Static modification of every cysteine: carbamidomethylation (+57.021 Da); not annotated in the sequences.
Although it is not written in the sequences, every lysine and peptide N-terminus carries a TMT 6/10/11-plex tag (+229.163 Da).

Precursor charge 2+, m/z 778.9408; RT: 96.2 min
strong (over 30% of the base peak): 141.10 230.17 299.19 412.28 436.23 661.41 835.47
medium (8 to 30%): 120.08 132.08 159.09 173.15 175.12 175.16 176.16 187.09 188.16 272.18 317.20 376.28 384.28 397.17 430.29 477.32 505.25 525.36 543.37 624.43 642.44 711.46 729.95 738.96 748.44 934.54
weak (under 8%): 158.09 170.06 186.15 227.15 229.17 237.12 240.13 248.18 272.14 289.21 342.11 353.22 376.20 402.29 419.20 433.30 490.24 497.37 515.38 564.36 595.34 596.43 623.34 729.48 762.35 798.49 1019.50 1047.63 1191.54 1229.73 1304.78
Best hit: S(+79.97)LLVSSPSTK
Est. probability: 99%
Modifications: phosphorylation on S1 | Chemical formula: C60[13C]8H120N13[15N]2O23P | Calculated mass: 1555.8628 Da | Mass error: +2.7 ppm | Matched intensity: 44% | Cleavages seen: 9 of 9 | Species: Mus musculus | Order taken from the database: none
Labelled peaks:
376.28 → y(1)
477.32 → y(2)
564.36 → y(3)
661.41 → y(4)
748.44 → y(5)
835.47 → y(6)
934.54 → y(7)
1047.63 → y(8)
397.17 → b(1)
623.34 → b(3)
412.28 → b(2)-H3PO4
525.36 → b(3)-H3PO4
624.43 → b(4)-H3PO4
711.46 → b(5)-H3PO4
798.49 → b(6)-H3PO4
595.34 → a(3)
729.95 → p-H3PO4^2
230.17 → tag ion

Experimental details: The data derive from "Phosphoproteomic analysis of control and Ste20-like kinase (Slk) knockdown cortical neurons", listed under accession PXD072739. The biological material was derived from Mus musculus. Digestion enzyme: trypsin. These are HCD spectra acquired on Q Exactive.